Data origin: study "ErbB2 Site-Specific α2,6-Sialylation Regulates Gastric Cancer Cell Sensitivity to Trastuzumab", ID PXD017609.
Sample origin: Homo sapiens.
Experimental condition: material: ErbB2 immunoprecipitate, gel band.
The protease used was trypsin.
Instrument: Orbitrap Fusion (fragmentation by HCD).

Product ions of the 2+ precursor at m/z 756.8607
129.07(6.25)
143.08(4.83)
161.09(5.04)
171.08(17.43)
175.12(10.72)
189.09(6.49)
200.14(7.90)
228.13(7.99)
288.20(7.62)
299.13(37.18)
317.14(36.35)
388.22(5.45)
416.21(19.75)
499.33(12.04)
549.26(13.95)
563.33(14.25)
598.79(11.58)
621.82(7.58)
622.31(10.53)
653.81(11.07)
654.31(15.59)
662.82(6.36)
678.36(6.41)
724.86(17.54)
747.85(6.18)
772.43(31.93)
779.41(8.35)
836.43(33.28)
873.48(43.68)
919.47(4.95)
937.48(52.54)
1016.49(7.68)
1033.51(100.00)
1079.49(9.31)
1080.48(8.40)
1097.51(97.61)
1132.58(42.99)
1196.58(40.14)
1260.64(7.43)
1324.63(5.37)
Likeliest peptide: STQVC[Carbamidomethyl]TGTDM[Oxidation]KLR
Confidence in the match: firm
Alternative assignments: nothing close
Mods: carbamidomethylation on C5 and oxidation on M10
Molecular formula: C59H105N19O23S2
Precursor mass error: -0.2 ppm
Explained intensity: 95%
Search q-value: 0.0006
Protein: Receptor tyrosine-protein kinase erbB-2 (ERBB2, P04626)
Residues: 22-34
Organism: Homo sapiens
Cleavage: one end was not made by the enzyme
Order not shown by the fragments: S1-T2, M10-K11
Peak annotations: 1033.51 y9-CH4SO; 1097.51 y9; 937.48 y8; 873.48 y8-CH4SO; 1132.58 y10-CH4SO; 1196.58 y10; 299.13 b3-H2O; 317.14 b3; 836.43 y7; 772.43 y7-CH4SO; 416.21 b4; 724.86 parent-CH4SO^2; 171.08 b2-H2O; 654.31 y11-NH3^2; 563.33 y4; 549.26 y9^2; 499.33 y4-CH4SO; 598.79 y10^2; 653.81 y11-H2O^2; 175.12 y1; 1079.49 y9-H2O; 1080.48 y9-NH3; 779.41 y6; 228.13 int(QV); 200.14 int(QV-CO); 288.20 y2; 1260.64 y11-CH4SO; 189.09 b2; 678.36 y5; 662.82 y11^2; 747.85 parent-H2O^2; 388.22 a4; 1324.63 y11; 161.09 a2; 919.47 y8-H2O